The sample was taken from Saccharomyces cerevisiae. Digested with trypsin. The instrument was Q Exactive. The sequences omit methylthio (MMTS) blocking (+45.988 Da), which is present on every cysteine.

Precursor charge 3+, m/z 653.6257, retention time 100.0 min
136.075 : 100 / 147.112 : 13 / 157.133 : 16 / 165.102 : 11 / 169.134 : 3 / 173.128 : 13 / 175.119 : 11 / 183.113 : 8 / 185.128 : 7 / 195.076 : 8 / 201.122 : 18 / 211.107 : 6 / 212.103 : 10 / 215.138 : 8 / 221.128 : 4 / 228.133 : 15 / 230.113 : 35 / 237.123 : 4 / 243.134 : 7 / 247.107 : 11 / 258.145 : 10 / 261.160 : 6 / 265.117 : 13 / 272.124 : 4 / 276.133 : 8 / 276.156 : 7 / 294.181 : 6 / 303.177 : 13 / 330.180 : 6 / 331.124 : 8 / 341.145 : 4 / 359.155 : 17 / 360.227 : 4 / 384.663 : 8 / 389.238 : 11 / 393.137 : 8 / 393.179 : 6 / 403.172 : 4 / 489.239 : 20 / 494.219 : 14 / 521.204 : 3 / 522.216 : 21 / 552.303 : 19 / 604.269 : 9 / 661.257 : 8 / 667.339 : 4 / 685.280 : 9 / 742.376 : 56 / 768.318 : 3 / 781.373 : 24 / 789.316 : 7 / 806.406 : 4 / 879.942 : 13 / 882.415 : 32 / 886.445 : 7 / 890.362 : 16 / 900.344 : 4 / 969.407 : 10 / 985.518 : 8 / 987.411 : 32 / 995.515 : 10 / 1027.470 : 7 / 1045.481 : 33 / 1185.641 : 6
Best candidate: TQEYYTQYTNDYLEK (0.99)
Theoretical neutral mass: 1957.8582 Da | Precursor error: -1.5 ppm | Bonds covered: 11 of 14 | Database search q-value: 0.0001 | Organism: Saccharomyces cerevisiae | Measured neutral mass: 1957.855 Da | Order taken from the database: T1-Q2, T6-Q7, N10-D11
What each peak is:
136.075,Y immonium
147.112,y1+
212.103,b2-H2O+
215.138,int(LE-CO)
230.113,b2+
237.123,int(YT-CO)
243.134,int(LE)
247.107,int(YT-H2O)
258.145,y2-H2O+
265.117,int(YT)
276.156,y2+
331.124,int(TND)
341.145,b3-H2O+
359.155,b3+
389.238,y3+
393.137,int(NDY)
494.219,a4+
522.216,b4+
552.303,y4+
685.280,b5+
768.318,b6-H2O+
781.373,y6+
882.415,y7+
1027.470,y8-H2O+
1045.481,y8+